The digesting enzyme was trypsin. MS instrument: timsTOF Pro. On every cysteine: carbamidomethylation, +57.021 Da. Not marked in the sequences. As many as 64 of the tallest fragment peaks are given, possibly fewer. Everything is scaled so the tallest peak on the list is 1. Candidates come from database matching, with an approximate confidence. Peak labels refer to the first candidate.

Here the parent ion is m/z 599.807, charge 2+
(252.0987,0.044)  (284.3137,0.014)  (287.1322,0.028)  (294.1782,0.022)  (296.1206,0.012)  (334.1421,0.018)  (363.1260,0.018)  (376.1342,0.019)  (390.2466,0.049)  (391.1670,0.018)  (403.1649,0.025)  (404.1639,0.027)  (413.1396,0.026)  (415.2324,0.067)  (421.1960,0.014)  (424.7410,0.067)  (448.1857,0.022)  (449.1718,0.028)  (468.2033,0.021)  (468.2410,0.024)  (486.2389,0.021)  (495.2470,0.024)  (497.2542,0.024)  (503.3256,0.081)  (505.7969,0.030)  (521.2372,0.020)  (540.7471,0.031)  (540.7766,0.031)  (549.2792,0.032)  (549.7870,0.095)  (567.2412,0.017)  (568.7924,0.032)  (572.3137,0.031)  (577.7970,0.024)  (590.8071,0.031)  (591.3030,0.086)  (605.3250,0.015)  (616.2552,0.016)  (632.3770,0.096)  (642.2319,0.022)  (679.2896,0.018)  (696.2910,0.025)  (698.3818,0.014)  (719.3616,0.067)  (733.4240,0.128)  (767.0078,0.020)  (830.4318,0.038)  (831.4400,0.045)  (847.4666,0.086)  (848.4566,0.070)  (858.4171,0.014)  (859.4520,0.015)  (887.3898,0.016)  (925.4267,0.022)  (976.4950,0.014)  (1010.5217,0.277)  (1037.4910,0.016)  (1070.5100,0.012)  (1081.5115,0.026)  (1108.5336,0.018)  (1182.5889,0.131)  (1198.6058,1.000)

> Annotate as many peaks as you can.
mz,ion
390.2466,y3 +SRK
503.3256,y4 +L
632.3770,y5 +E
733.4240,y6 +T
847.4666,y7 +N
1010.5217,y8 +Y
549.2792,y9^2+ +S
567.2412,b5
696.2910,b6 +E
830.4318,y7-17
415.2324,y7-18^2+
497.2542,y8-17^2+
540.7766,y9-17^2+
334.1421,b3-18
448.1857,b4-18
449.1718,b4-17
590.8071,precursor-18^2+
591.3030,precursor-17^2+
1198.6058,precursor

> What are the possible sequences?
TSYNTELSRK, 99%

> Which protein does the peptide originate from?
OmpA-OmpF porin, OOP family (SAMN05444388_104169, A0A1M6V170), residues 362 to 371.